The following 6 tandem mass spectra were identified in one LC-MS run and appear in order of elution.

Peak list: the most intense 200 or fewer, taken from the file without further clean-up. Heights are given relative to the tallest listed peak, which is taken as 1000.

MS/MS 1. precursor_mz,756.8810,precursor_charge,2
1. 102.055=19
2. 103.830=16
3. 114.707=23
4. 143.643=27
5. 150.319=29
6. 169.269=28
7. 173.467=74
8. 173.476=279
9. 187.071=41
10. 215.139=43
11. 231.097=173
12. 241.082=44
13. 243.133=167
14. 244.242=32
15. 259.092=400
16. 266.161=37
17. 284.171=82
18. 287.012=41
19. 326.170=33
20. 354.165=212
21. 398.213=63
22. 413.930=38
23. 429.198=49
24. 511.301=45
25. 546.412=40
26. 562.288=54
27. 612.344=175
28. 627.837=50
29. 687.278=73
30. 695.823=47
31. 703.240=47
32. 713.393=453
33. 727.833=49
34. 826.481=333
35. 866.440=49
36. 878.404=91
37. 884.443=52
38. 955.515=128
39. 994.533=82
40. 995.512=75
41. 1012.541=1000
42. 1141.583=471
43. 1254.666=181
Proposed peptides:
  EELEGEITTLNHK 0.99
Molecular formula: C64H105N17O25 | Error: +0.5 ppm | Measured neutral mass: 1511.747 Da | Stretches of unproven order: H12-K13
Annotated peaks: y2 = 284.17; y3 = 398.21; y4 = 511.30; y5 = 612.34; y6 = 713.39; y7 = 826.48; y8 = 955.52; y9 = 1012.54; y10 = 1141.58; y11 = 1254.67; y11++ = 627.84; b2 = 259.09; b6 = 687.28; y2-H2O = 266.16; y9-H2O = 994.53; y9-NH3 = 995.51; y10-H2O++ = 562.29; b2-H2O = 241.08; b3-H2O = 354.17; a1 = 102.06; a2 = 231.10; int. EG = 187.07; int. IT = 215.14; int. EL = 243.13; int. ELEG = 429.20

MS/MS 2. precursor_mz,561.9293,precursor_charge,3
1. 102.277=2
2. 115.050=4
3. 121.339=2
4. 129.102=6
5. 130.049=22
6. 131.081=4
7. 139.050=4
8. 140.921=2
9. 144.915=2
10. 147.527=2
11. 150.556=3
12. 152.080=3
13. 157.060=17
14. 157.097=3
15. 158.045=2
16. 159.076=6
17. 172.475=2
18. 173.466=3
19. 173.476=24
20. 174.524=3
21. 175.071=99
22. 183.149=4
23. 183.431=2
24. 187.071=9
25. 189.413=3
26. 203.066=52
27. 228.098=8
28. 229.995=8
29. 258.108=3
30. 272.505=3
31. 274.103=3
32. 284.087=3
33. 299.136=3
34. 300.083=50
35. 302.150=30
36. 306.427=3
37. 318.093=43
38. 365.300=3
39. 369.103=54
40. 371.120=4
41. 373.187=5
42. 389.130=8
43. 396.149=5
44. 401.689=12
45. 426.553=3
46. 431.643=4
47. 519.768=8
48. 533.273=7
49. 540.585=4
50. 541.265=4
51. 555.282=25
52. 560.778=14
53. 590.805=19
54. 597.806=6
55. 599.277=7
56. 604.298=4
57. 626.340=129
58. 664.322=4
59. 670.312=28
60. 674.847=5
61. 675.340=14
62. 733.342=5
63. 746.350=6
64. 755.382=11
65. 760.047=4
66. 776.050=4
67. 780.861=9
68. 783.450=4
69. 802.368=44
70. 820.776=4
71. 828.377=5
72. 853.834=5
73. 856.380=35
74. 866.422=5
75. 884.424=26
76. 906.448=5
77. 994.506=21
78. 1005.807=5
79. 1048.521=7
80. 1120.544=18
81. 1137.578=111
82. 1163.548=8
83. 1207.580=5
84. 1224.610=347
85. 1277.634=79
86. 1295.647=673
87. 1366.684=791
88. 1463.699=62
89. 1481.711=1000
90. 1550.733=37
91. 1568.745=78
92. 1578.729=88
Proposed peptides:
  DSDAASPREEPRAPW 0.99
Molecular formula: C71H106N22O26 | Error: +0.7 ppm | Measured neutral mass: 1682.766 Da | Stretches of unproven order: P7-R8, P11-R12, P14-W15
Annotated peaks: y2 = 302.15; y3 = 373.19; y5 = 626.34; y6 = 755.38; y7 = 884.42; y9 = 1137.58; y10 = 1224.61; y11 = 1295.65; y12 = 1366.68; y13 = 1481.71; y14 = 1568.75; b2 = 203.07; b3 = 318.09; b4 = 389.13; y7-H2O = 866.42; y9-NH3 = 1120.54; y10-NH3 = 1207.58; y10-NH3++ = 604.30; y11-H2O = 1277.63; y12-H2O++ = 674.85; y13-H2O = 1463.70; y14-H2O = 1550.73; b3-H2O = 300.08; b4-H2O = 371.12; a2 = 175.07; int. AS-CO = 131.08; int. AS = 159.08; int. DA = 187.07; int. DAA = 258.11; int. SDA = 274.10

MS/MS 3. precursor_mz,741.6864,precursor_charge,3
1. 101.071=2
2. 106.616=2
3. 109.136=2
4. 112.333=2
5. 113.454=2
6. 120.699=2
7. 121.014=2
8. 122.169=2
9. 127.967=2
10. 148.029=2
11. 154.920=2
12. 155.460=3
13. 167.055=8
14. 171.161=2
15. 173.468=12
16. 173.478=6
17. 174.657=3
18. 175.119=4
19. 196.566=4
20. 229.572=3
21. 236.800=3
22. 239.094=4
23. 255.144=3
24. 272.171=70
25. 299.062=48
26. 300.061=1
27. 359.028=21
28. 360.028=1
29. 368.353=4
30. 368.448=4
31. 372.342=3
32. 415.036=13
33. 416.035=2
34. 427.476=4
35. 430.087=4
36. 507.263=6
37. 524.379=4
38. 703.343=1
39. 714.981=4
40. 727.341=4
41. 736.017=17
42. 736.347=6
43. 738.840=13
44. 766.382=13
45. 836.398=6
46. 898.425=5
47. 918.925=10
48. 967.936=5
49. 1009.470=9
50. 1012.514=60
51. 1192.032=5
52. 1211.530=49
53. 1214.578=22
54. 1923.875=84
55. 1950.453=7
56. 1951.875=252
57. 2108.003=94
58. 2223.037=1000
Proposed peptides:
  DTQFVRFDSDAASPREEPR 0.90
Molecular formula: C94H143N29O34 | Error: +1.0 ppm | Measured neutral mass: 2222.037 Da | Stretches of unproven order: T2-R6, F7-D8, S9-D10, A11-E17
Annotated peaks: y1 = 175.12; y2 = 272.17; y9 = 1012.51; y11 = 1214.58; y13++ = 738.84; y18 = 2108.00; y18+++ = 703.34; b8 = 1009.47; b10 = 1211.53; b17 = 1951.88; y2-NH3 = 255.14; y6-NH3 = 766.38; b17-NH3++ = 967.94; a17 = 1923.88; parent = 2223.04; imm Q = 101.07

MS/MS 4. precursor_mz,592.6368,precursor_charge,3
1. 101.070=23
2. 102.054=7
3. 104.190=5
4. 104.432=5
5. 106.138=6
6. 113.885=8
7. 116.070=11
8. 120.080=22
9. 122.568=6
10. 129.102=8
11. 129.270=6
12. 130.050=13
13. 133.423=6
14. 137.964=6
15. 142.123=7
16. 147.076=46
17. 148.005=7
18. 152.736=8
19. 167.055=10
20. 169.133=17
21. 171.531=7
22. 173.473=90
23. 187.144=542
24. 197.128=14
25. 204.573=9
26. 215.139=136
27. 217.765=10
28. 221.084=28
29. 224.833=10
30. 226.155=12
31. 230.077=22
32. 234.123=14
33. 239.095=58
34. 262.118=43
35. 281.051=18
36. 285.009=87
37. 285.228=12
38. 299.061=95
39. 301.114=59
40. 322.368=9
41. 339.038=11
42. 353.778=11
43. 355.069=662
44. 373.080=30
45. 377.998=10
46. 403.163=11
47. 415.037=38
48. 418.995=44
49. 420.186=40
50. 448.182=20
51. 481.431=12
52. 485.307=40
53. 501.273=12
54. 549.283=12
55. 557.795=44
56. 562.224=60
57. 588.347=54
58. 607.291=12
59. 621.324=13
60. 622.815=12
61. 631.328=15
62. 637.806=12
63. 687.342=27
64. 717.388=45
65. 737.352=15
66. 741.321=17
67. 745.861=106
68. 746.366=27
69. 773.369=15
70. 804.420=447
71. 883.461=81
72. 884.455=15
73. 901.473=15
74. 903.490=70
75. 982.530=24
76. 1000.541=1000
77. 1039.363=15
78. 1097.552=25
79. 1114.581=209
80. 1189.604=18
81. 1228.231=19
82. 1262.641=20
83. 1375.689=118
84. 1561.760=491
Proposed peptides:
  TLADNFNPVSEERGKV 0.99
Molecular formula: C76H122N22O27 | Error: +2.0 ppm | Measured neutral mass: 1774.889 Da | Stretches of unproven order: T1-L2, E12-R13, G14-V16
Annotated peaks: y5 = 588.35; y6 = 717.39; y7 = 804.42; y8 = 903.49; y9 = 1000.54; y10 = 1114.58; y10++ = 557.80; y11++ = 631.33; y12 = 1375.69; y13++ = 745.86; y14 = 1561.76; b2 = 215.14; b13++ = 737.35; y9-H2O = 982.53; y10-NH3 = 1097.55; y10-NH3++ = 549.28; y11-NH3++ = 622.82; b2-H2O = 197.13; a2 = 187.14; int. DN = 230.08; int. NF-CO = 234.12; int. NF = 262.12; int. ADN = 301.11; int. ADNF = 448.18; imm E = 102.05; imm F = 120.08; y13++ M+1 = 746.37

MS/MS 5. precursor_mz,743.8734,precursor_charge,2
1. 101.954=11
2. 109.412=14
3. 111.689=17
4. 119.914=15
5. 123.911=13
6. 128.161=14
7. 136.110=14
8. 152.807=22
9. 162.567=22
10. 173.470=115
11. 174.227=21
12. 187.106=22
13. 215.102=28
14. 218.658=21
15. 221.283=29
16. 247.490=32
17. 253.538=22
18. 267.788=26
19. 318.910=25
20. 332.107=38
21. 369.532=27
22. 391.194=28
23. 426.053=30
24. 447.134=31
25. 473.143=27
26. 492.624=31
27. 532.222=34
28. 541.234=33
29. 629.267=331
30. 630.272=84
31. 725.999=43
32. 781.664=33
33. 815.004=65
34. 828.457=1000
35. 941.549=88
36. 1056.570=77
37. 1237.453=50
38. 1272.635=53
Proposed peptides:
  VDSEDLPLNISRE 0.90
Molecular formula: C62H103N17O25 | Error: +0.8 ppm | Measured neutral mass: 1485.732 Da | Stretches of unproven order: V1-D2, S3-E4, P7-I10, S11-E13
Annotated peaks: y3 = 391.19; y7 = 828.46; y8 = 941.55; y9 = 1056.57; y11 = 1272.64; b2 = 215.10; a2 = 187.11; int. DSE = 332.11; int. DSED = 447.13

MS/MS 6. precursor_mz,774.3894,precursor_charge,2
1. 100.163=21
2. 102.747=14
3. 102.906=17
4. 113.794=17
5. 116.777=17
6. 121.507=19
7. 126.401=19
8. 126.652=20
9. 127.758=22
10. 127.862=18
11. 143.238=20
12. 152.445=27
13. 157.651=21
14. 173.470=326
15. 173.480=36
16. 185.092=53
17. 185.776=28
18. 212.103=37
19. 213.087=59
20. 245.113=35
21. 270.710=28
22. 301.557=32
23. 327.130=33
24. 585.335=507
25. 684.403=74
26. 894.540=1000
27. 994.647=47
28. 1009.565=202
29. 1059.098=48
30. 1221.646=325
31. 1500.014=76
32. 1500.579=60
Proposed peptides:
  DPNPDDPLVPEIAR 0.90
Molecular formula: C67H106N18O24 | Error: +1.0 ppm | Measured neutral mass: 1546.764 Da | Stretches of unproven order: D1-P2, P4-D5, P7-L8, P10-R14
Annotated peaks: y5 = 585.34; y6 = 684.40; y8 = 894.54; y9 = 1009.57; y11 = 1221.65; b2 = 213.09; b3 = 327.13; a2 = 185.09; int. PN = 212.10

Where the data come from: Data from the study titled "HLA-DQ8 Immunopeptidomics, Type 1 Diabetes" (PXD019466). Sample from Homo sapiens. Peptides presented by HLA-DQ8 were immunopurified from one EBV-transformed B lymphoblastoid cell line to identify linear, spliced and modified peptides. The design is a single sample split into HPLC fractions, with no comparison between conditions. Recorded for this sample: material: B lymphoblastoid cells (EBV-transformed), HLA-DQ8 immunopurified peptides; extract: anti-HLA-DQ immunoaffinity, acid elution. Was there a digestion step? No, the peptides were measured without protease treatment. Acquisition was done on Orbitrap Fusion.